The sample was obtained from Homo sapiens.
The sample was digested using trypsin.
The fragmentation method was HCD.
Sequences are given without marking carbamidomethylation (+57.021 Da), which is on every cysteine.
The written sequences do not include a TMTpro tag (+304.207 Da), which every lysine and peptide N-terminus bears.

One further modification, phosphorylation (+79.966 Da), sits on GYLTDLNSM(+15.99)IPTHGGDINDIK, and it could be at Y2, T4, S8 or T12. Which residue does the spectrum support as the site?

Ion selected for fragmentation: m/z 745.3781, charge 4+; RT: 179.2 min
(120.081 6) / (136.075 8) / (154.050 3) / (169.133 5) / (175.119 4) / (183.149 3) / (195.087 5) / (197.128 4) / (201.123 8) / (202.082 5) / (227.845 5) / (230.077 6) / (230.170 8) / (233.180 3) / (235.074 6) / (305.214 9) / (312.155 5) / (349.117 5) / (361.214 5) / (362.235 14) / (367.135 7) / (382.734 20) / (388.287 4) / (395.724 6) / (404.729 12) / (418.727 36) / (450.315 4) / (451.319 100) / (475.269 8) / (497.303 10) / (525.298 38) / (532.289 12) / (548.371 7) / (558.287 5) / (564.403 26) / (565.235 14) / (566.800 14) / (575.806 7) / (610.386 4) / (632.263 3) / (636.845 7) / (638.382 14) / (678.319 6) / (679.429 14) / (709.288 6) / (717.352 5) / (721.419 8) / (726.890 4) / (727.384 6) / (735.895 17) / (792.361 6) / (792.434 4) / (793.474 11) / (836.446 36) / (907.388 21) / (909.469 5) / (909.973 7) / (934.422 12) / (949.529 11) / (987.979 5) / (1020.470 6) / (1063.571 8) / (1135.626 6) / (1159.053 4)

T4 carries the modification: GYLT(+79.97)DLNSM(+15.99)IPTHGGDINDIK. A modification at T4 accounts for b2 at 525.298 and b3 at 638.382, whereas one at Y2 does not. A fit to y14^2 at 909.469 and b5 at 934.422 is obtained with T4 and not with S8. Ion(s) y11^2 at 735.895, y14^2 at 909.469 and b5 at 934.422: match for T4, no match for T12.

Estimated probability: 99%
What each peak is: {"136.075": "Imm-Y", "195.087": "internal HG", "202.082": "internal NS", "230.077": "internal ND", "235.074": "internal SM(+15.99)", "305.214": "tag ion", "349.117": "internal NSM(+15.99)", "362.235": "b1", "367.135": "internal HGGD", "451.319": "y1", "497.303": "a2", "525.298": "b2", "564.403": "y2", "565.235": "internal PTHGGD", "610.386": "a3", "636.845": "y9^2", "638.382": "b3", "679.429": "y3", "721.419": "b4-98", "726.890": "y11-18^2", "727.384": "y11-17^2", "735.895": "y11^2", "792.434": "y12^2", "793.474": "y4", "836.446": "b5-98", "909.469": "y14^2", "909.973": "y14^2+i", "934.422": "b5", "949.529": "b6-98", "987.979": "b16-98^2", "1063.571": "b7-98", "1135.626": "y8", "1159.053": "b19-98^2"}